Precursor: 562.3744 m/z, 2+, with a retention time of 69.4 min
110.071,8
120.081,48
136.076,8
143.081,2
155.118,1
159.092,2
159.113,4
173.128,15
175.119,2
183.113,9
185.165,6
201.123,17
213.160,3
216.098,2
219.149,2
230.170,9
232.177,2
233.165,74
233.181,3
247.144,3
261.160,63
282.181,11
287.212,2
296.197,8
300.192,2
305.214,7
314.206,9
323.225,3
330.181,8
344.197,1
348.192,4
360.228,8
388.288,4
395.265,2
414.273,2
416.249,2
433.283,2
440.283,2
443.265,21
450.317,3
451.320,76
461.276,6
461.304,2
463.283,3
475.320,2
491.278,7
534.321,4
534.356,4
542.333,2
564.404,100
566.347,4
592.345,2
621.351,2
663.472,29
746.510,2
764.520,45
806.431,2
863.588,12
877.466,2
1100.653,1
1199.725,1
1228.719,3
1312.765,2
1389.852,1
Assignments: 451.320 y1, 564.404 y2, 663.472 y3, 764.520 y4, 863.588 y5, 261.160 b2, 360.228 b3, 461.276 b4, 746.510 y4-18, 443.265 b4-18, 542.333 b5-18, 233.165 a2, 433.283 a4, 173.128 internal VT-28, 183.113 internal VT-18, 185.165 internal LV-28, 201.123 internal VT, 213.160 internal LV, 282.181 internal VTV-18, 296.197 internal LVT-18, 300.192 internal VTV, 314.206 internal LVT, 120.081 immonium F, 305.214 cleaved tag
Peptide candidates:
1) FLVTVIK(tmtpro), 98%
Modifications: a TMTpro tag on K7 | Formula: C49[13C]7H95N9[15N]2O12 | Theoretical neutral mass: 1122.7337 Da | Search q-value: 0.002 | Precursor neutral mass: 1122.734 Da | Residues the ladder does not order: F1-L2

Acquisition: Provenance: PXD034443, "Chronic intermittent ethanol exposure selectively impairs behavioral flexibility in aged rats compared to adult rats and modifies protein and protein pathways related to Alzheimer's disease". Biological source: Rattus norvegicus. Sample conditions: material: hippocampus; time: young adult (8 weeks old at start); tmt mix: ethanol gavage and water gavage rats; fraction: 19. Digestion: trypsin. Which instrument? Q Exactive HF.